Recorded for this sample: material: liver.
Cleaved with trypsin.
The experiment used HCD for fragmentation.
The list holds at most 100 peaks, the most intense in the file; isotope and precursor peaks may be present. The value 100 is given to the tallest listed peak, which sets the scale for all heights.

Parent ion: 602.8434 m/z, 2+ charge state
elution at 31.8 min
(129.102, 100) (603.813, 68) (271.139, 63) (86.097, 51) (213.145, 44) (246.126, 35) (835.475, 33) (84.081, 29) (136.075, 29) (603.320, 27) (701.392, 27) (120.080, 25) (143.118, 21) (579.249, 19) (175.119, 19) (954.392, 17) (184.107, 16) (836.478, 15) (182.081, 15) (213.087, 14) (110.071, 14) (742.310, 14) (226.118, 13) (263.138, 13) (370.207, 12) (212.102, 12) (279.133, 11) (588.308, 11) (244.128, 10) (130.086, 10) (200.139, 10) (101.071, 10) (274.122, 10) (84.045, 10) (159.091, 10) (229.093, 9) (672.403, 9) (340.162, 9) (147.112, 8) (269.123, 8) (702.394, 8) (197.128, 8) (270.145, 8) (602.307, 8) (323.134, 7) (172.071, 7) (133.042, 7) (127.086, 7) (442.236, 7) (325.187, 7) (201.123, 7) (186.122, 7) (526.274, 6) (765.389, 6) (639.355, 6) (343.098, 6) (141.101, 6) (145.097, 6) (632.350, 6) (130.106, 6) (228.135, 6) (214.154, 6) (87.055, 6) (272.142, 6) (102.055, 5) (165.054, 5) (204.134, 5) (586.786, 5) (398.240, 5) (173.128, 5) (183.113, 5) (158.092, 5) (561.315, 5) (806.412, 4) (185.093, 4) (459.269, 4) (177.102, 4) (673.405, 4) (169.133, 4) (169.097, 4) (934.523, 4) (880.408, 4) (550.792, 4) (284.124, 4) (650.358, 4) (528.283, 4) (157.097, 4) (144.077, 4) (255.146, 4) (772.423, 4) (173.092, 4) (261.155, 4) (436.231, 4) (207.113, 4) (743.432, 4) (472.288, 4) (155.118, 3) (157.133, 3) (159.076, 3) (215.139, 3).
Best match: (+57.02)-VNVPVIGGHAGK
Confidence: probable
Molecular formula: C53H89N17O15
Calculated monoisotopic mass: 1203.6724 Da
Share of listed intensity explained: 33%
Measured neutral mass: 1203.672 Da
Residues the ladder does not order: P4-V5, G7-A10
Peak assignments: a1 at 129.102, b2 at 271.139, L/I immonium at 86.097, y9 at 835.475, K-NH3 immonium at 84.081, y9 isotope at 836.478, H immonium at 110.071, b3 at 370.207, y1-NH3 at 130.086, y1 at 147.112, y2-H2O at 186.122, y6 at 526.274, y7 at 639.355, a1 isotope at 130.106, internal IGG at 228.135, N immonium at 87.055, b2 isotope at 272.142, y2 at 204.134, internal PVIGGH at 561.315, b1 at 157.097